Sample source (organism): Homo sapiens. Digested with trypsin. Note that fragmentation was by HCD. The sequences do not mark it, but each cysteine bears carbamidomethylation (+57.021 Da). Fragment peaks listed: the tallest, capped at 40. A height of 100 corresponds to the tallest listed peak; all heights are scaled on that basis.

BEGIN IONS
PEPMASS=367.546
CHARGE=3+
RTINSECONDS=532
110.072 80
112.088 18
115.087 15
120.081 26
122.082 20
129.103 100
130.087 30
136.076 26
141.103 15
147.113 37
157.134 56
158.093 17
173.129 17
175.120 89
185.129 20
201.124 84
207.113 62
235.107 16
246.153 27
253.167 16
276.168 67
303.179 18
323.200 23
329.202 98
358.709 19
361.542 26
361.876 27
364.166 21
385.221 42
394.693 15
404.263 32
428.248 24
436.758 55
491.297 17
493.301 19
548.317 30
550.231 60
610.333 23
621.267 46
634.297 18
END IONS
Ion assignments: [(175.120, "y1"), (276.168, "y2"), (404.263, "y3"), (491.297, "y4"), (246.153, "y4²⁺"), (548.317, "y5"), (358.709, "y7²⁺"), (436.758, "y8²⁺"), (493.301, "y9²⁺"), (329.202, "y9³⁺"), (385.221, "b3"), (610.333, "b6"), (158.093, "y1-NH3"), (428.248, "y8-NH3²⁺"), (201.124, "a2"), (361.542, "parent-H2O³⁺"), (112.088, "R-NH3 immonium"), (361.876, "parent-H2O³⁺ M+1")]
ID: DLRPAGSKTR (0.99)
Molecular formula: C45H81N17O15 | Theoretical neutral mass: 1099.6098 Da | Cleavages seen: 8 of 9 | Source protein: Very-long-chain enoyl-CoA reductase (TECR, Q9NZ01) | Location: 217-226 | Protein's organism: Homo sapiens | Precursor neutral mass: 1099.616 Da